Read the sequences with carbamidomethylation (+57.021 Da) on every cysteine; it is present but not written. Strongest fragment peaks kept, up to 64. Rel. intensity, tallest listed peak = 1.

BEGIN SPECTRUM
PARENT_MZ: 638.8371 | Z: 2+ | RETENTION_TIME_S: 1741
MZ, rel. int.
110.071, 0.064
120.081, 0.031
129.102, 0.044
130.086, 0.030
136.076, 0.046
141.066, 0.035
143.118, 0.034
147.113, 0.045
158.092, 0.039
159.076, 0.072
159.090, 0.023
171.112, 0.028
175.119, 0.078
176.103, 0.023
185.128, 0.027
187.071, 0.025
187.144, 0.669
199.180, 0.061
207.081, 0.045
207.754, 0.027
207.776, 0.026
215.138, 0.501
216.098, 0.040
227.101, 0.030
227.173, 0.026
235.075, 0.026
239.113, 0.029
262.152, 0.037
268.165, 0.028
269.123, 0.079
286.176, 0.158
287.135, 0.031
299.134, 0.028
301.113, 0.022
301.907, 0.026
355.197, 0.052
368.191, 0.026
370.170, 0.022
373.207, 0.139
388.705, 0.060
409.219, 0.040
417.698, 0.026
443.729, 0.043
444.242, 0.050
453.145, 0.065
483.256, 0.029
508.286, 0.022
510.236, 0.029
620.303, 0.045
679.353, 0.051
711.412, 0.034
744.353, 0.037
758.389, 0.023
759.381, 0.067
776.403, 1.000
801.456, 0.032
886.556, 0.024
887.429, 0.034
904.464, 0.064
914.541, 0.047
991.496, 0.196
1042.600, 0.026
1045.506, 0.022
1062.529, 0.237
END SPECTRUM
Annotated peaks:
175.119 y1
262.152 y2
409.219 y3
508.286 y4
679.353 y6
776.403 y7
388.705 y7++
904.464 y8
991.496 y9
1062.529 y10
215.138 b2
286.176 b3
373.207 b4
158.092 y1-NH3
758.389 y7-H2O
759.381 y7-NH3
887.429 y8-NH3
443.729 y8-H2O++
1045.506 y10-NH3
268.165 b3-H2O
355.197 b4-H2O
483.256 b5-H2O
187.144 a2
141.066 internal AS-H2O
159.076 internal AS
185.128 internal LA
216.098 internal SQ
269.123 internal PGN
287.135 internal ASQ
368.191 internal PGNV
370.170 internal SQPG
120.081 imm(F)
Candidates: {"TLASQPGNVFSR": "99%"}
Modifications: none; Monoisotopic mass: 1275.6571 Da; Precursor error: +2.0 ppm; Bonds covered: 9 of 11; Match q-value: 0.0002; Precursor neutral mass: 1275.660 Da; Order not shown by the fragments: T1-L2, G7-N8

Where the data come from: The proteins had been digested by trypsin. Acquisition details: instrument Q Exactive, fragmentation HCD.